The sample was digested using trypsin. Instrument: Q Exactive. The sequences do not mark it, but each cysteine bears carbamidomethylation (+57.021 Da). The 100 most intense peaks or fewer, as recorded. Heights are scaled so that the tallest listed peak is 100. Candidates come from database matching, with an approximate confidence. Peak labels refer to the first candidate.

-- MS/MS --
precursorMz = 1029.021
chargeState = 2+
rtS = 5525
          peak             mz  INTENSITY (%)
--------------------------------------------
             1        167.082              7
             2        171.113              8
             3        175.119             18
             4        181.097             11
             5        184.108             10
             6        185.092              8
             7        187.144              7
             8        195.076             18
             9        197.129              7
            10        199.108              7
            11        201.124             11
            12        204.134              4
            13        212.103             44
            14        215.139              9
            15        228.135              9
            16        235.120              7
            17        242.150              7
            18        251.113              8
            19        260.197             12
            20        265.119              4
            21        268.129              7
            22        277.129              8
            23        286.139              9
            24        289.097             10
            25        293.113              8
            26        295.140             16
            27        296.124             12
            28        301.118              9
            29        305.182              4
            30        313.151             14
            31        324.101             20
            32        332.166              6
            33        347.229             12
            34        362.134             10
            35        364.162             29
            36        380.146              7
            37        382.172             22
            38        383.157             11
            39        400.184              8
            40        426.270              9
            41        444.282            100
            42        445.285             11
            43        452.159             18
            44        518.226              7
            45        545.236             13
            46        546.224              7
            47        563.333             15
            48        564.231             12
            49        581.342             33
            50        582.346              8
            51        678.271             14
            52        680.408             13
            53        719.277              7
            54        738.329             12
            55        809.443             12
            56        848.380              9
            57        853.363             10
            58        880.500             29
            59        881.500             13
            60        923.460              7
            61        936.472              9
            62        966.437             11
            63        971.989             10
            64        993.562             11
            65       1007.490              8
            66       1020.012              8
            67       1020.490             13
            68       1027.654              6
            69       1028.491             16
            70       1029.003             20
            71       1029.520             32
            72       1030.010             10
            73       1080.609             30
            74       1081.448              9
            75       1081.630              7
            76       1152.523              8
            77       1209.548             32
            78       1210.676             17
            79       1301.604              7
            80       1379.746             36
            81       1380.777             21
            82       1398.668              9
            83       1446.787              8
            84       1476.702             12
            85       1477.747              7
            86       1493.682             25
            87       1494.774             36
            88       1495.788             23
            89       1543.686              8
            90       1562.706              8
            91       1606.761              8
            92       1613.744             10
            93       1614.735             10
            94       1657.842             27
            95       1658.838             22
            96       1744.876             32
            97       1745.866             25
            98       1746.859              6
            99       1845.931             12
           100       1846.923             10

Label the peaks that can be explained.
260.197 -> y2 +IK; 347.229 -> y3 +S; 444.282 -> y4 +P; 581.342 -> y5 +H; 680.408 -> y6 +V; 809.443 -> y7 +E; 880.500 -> y8 +A; 993.562 -> y9 +I; 1080.609 -> y10 +S; 1379.746 -> y13 +GLE; 1494.774 -> y14 +D; 1657.842 -> y15 +Y; 1744.876 -> y16 +S; 1845.931 -> y17 +T; 923.460 -> y17 2+; 971.989 -> y18 2+ +P; 212.103 -> b2 +NP; 313.151 -> b3 +T; 400.184 -> b4 +S; 678.271 -> b6 +YD; 848.380 -> b8 +GL; 1476.702 -> b14; 1613.744 -> b15 +H; 426.270 -> y4-H2O; 563.333 -> y5-H2O; 1477.747 -> y14-NH3; 195.076 -> b2-NH3; 295.140 -> b3-H2O; 296.124 -> b3-NH3; 382.172 -> b4-H2O; 383.157 -> b4-NH3; 545.236 -> b5-H2O; 546.224 -> b5-NH3; 184.108 -> a2; 1020.012 -> p-H2O 2+; 1020.490 -> p-NH3 2+; 167.082 -> int(PS-H2O); 171.113 -> int(GL); 181.097 -> int(PT-H2O); 185.092 -> int(PS); 199.108 -> int(PT); 201.124 -> int(SI); 235.120 -> int(HP); 268.129 -> int(PTS-H2O); 286.139 -> int(PTS); 564.231 -> int(PTSYD); 445.285 -> y4 13C; 582.346 -> y5 13C; 881.500 -> y8 13C; 1495.788 -> y14 13C; 1614.735 -> b15 13C; 1658.838 -> y15 13C; 1745.866 -> y16 13C; 1746.859 -> y16 13C2; 1846.923 -> y17 13C

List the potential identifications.
NPTSYDGLESIAEVHPSIK (0.99)

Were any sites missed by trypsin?
None present.

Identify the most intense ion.
That's y4 at m/z 444.282, in other words the last 4 residues (PSIK), charge 1+.

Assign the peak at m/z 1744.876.
Ion y16 is the peak at m/z 1744.876: the last 16 residues (SYDGLESIAEVHPSIK), charge 1+.

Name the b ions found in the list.
b2, b3, b4, b6, b8, b14 and b15.